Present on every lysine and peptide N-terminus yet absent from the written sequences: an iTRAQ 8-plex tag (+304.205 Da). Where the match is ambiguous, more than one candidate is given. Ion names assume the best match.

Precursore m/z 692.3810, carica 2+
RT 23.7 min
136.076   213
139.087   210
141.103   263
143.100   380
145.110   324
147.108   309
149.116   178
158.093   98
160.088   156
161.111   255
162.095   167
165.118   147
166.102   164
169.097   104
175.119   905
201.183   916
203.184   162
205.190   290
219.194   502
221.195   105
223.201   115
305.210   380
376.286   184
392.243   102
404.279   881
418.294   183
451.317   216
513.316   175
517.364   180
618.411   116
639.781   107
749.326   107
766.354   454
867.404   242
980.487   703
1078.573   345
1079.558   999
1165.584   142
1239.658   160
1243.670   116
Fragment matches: 175.119: y1 +R, 766.354: y6, 867.404: y7 +T, 980.487: y8 +L, 404.279: b1 +V, 517.364: b2 +L, 618.411: b3 +T, 158.093: y1-NH3, 749.326: y6-NH3, 376.286: a1, 136.076: imm Y, 305.210: whole tag
Suggested sequence: VLTPAMYER, near certain, 99%
Chemical formula: C55[13C]7H102N15[15N]O17S
Monoisotopic mass: 1382.7535 Da
Precursor mass error: -4.4 ppm
Bonds covered: 4 of 8
Precursor neutral mass: 1382.747 Da
Residues the ladder does not order: P4-E8

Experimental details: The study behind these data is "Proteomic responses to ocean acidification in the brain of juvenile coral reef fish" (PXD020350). Sample organism: Acanthochromis polyacanthus. The sample: material: whole brain; time: juvenile, 5 weeks old; extract: protein, tryptic peptides, SCX fractionated; mixed channels: control and elevated CO2 (short-term, long-term, inter-generational) for sensitive and tolerant parental phenotypes. Proteolysis was carried out with trypsin. The peptides were measured on Q Exactive HF.